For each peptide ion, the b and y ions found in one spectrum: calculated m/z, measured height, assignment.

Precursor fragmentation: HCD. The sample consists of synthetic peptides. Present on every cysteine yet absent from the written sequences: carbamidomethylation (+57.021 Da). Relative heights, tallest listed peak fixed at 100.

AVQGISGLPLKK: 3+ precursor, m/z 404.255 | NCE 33
147.113 (Intensität 26.0) = y1
171.113 (Intensität 42.0) = b2
243.176 (Intensität 31.0) = y4++
275.208 (Intensität 55.0) = y2
299.171 (Intensität 20.0) = b3
299.718 (Intensität 2.0) = y5++
328.229 (Intensität 2.0) = y6++
356.193 (Intensität 7.0) = b4
371.745 (Intensität 15.0) = y7++
388.292 (Intensität 13.0) = y3
456.797 (Intensität 2.0) = y9++
469.277 (Intensität 2.0) = b5
485.345 (Intensität 100.0) = y4
598.429 (Intensität 5.0) = y5
613.330 (Intensität 1.0) = b7
655.450 (Intensität 15.0) = y6
742.482 (Intensität 41.0) = y7
855.566 (Intensität 4.0) = y8
912.588 (Intensität 7.0) = y9

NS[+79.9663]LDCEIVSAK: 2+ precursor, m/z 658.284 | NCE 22
147.113 (Intensität 16.0) = y1
218.150 (Intensität 14.0) = y2
282.049 (Intensität 27.0) = b2
305.182 (Intensität 88.0) = y3
404.250 (Intensität 40.0) = y4
510.160 (Intensität 17.0) = b4
517.334 (Intensität 15.0) = y5
517.763 (Intensität 7.0) = y9++
646.377 (Intensität 15.0) = y6
799.233 (Intensität 7.0) = b6
806.408 (Intensität 51.0) = y7
912.317 (Intensität 8.0) = b7
921.435 (Intensität 100.0) = y8
1011.385 (Intensität 9.0) = b8
1034.519 (Intensität 31.0) = y9

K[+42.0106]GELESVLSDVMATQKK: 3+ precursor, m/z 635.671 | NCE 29
147.113 (Intensität 23.0) = y1
228.134 (Intensität 40.0) = b2
275.208 (Intensität 8.0) = y2
300.155 (Intensität 8.0) = b5++
353.699 (Intensität 8.0) = y6++
357.177 (Intensität 54.0) = b3
403.234 (Intensität 23.0) = y7++
449.748 (Intensität 7.0) = b8++
460.747 (Intensität 6.0) = y8++
470.261 (Intensität 8.0) = b4
504.263 (Intensität 24.0) = y9++
504.314 (Intensität 19.0) = y4
560.805 (Intensität 31.0) = y10++
575.351 (Intensität 47.0) = y5
599.304 (Intensität 20.0) = b5
600.311 (Intensität 7.0) = b11++
653.855 (Intensität 28.0) = y12++
686.336 (Intensität 22.0) = b6
706.392 (Intensität 82.0) = y6
718.377 (Intensität 27.0) = y13++
774.919 (Intensität 34.0) = y14++
785.404 (Intensität 62.0) = b7
805.460 (Intensität 32.0) = y7
839.440 (Intensität 18.0) = y15++
867.951 (Intensität 40.0) = y16++
920.487 (Intensität 43.0) = y8
1007.519 (Intensität 100.0) = y9
1100.547 (Intensität 19.0) = b10
1120.603 (Intensität 34.0) = y10